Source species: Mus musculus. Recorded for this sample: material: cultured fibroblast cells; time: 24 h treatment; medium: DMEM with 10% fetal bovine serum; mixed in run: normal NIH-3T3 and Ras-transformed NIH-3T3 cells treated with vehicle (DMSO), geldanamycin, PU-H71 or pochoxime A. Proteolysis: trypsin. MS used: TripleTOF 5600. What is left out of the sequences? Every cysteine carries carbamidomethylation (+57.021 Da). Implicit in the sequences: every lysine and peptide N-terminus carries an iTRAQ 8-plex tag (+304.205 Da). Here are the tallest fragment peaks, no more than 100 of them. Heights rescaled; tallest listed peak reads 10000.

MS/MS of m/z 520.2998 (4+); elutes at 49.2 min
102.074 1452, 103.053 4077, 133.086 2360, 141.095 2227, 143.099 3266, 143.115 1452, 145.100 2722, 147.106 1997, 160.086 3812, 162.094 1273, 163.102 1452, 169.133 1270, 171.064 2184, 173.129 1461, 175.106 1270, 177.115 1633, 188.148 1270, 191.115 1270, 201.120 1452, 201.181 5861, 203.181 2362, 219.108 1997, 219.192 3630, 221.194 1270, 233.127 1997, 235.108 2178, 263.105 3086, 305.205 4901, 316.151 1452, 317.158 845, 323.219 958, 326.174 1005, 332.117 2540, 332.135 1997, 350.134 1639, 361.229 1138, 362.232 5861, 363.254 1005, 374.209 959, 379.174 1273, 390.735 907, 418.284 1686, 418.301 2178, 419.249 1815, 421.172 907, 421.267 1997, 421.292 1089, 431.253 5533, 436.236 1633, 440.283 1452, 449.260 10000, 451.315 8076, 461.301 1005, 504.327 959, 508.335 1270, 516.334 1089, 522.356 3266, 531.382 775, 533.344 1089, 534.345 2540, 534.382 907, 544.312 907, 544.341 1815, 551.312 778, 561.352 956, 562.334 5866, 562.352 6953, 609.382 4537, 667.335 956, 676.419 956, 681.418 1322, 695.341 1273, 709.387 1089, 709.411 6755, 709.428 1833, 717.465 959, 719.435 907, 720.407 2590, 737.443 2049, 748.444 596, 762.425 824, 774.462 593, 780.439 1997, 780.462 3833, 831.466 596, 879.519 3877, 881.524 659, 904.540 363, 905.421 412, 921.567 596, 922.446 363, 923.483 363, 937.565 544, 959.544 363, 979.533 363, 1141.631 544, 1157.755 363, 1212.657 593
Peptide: GSIFAVFDSIQSAK [0.90]
Chemical formula: C81[13C]14H152N22[15N]2O27 | Calculated mass: 2077.1669 Da | Error: +1.5 ppm | Matched intensity: 39% | Taxon: Mus musculus | Neutral mass: 2077.170 Da
Ions assigned:
* 316.15 = internal-DSI
* 350.13 = internal-FDS
* 362.23 = b1
* 421.27 = a2
* 431.25 = b2-H2O
* 449.26 = b2
* 451.32 = y1
* 522.36 = y2
* 534.35 = a3
* 544.34 = b3-H2O
* 562.35 = b3
* 609.38 = y3
* 681.42 = a4
* 709.41 = b4
* 719.44 = y4-H2O
* 720.41 = y4-NH3
* 737.44 = y4
* 780.46 = b5
* 879.52 = b6
* 937.57 = y6
* 1141.63 = b8